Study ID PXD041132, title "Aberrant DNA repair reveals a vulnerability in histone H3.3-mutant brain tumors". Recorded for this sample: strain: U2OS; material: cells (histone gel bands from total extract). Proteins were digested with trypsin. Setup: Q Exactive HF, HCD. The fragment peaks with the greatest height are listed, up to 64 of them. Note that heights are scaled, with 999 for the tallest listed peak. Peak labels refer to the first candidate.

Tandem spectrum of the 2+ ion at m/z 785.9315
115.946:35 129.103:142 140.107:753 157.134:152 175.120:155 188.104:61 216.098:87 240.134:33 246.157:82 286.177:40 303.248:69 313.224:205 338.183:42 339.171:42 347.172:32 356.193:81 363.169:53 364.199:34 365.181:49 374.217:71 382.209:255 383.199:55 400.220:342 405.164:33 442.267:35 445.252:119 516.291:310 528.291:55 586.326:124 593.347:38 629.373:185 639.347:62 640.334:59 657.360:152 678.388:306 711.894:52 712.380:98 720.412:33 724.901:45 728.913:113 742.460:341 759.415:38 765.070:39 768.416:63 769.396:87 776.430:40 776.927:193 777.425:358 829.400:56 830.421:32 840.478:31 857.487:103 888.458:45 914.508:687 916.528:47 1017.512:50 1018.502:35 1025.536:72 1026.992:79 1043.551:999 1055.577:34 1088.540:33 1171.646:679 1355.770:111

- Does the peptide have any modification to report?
  Yes (propionylation on K3).

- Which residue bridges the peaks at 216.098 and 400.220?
  The peaks are 184.122 apart, matching lysine (K) with propionylation with residue mass 184.121.

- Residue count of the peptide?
  The peptide has 14 residues.

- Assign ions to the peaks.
  - y1, 175.120
- y2, 246.157
- y3, 374.217
- y4, 445.252
- y5, 516.291
- y6, 629.373
- y7, 742.460
- y8, 857.487
- y9, 914.508
- y10, 1043.551
- y11, 1171.646
- y11²⁺, 586.326
- y12, 1355.770
- y12²⁺, 678.388
- y13²⁺, 728.913
- b2, 216.098
- b3, 400.220
- b5, 657.360
- b7, 829.400
- b9, 1055.577
- b9²⁺, 528.291
- y10-H2O, 1025.536
- b3-H2O, 382.209
- b5-H2O, 639.347
- b5-NH3, 640.334
- a2, 188.104
- parent-H2O²⁺, 776.927
- parent-NH3²⁺, 777.425
- int. TK[Propionyl], 286.177
- int. K[Propionyl]K, 313.224
- int. K[Propionyl]KE, 442.267

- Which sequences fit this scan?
  1. NTK[Propionyl]KEGDLIAAQAR (90%)

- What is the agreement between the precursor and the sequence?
  Calc. m/z 785.9310, error +0.6 ppm.

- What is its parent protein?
  Prelamin-A/C (LMNA, P02545), residues 120 to 133.